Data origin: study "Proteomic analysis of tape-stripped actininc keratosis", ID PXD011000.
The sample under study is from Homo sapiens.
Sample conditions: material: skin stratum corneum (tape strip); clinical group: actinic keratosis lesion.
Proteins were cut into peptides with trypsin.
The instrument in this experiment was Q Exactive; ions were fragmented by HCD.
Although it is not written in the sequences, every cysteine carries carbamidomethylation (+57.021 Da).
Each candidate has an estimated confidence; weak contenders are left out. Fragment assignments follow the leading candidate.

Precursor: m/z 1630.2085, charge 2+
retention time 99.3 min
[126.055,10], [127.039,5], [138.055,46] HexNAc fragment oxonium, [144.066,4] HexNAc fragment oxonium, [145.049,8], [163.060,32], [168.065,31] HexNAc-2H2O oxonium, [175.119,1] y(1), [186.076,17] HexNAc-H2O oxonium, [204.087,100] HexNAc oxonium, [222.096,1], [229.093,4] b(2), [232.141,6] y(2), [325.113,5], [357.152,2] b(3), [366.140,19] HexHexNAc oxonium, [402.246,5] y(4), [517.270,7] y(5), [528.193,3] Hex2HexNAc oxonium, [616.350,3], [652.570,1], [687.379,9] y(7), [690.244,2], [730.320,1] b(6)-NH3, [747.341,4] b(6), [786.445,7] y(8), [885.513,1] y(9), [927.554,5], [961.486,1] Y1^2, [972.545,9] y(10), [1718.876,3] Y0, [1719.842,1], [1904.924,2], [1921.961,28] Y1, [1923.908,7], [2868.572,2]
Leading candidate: NNQYN[Glycan:HexNAc2Hex7]ISVVAVDAVGR
Chance of being right: 90%
Lower-ranked matches: -
Modified residues: an N-glycan of composition HexNAc2Hex7 on N5
Elemental formula: C131H215N25O70
Calculated monoisotopic mass: 3258.4033 Da
Error: -0.2 ppm
Intensity explained: 78%
Backbone bonds with an ion: 10 of 15
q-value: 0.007
Protein: Desmocollin-1 (DSC1, Q08554)
Species: Homo sapiens